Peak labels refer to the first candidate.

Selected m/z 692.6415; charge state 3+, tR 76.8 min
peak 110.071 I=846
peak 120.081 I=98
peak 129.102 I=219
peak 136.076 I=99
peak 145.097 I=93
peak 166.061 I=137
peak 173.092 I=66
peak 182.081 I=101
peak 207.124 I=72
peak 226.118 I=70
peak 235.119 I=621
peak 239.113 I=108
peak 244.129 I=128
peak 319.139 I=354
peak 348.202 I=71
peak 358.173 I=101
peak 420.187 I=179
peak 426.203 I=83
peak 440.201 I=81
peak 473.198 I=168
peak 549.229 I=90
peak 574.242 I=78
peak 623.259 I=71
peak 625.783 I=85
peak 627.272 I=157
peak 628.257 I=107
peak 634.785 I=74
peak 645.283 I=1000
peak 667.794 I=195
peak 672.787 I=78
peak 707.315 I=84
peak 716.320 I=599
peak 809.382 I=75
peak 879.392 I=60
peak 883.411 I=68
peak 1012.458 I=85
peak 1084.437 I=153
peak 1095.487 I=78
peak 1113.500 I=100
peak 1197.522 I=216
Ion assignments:
182.08: y1
319.14: y2
420.19: y3
549.23: y4
809.38: y6
1084.44: y8
1197.52: y9
667.79: y10++
716.32: y11++
173.09: b2
645.28: b6
879.39: b8
440.20: b8++
707.32: y11-H2O++
627.27: b6-H2O
628.26: b6-NH3
145.10: a2
207.12: int. PH-CO
235.12: int. PH
239.11: int. TH
244.13: int. DK
348.20: int. PHL
358.17: int. DKN
473.20: int. DKND
623.26: int. PHLC[+57.0215]D
110.07: H immonium
120.08: F immonium
136.08: Y immonium
Possible identities:
1) ATDKNDPHLC[+57.0215]DFIETHY (99%)
PTMs: carbamidomethylation on C10; Chemical formula: C90H130N24O31S; Calculated monoisotopic mass: 2074.9055 Da; Mass error: -1.3 ppm; Share of listed intensity explained: 84%; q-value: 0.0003; Source protein: Ferritin heavy chain (FTH1, P02794); Residues whose order the peaks leave open: A1-T2, D3-D6, C10-D11, F12-I13

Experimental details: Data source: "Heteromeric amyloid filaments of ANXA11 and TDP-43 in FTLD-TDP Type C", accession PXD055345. The sample comes from Homo sapiens. Experimental condition: material: prefrontal cortex, sarkosyl-insoluble filament extract; clinical group: FTLD-TDP type C; extract: sarkosyl-insoluble, chymotrypsin digest; fraction: 1. Peptides were generated by digestion with chymotrypsin. Mass spectrometer: Q Exactive Plus. Fragmentation method: HCD.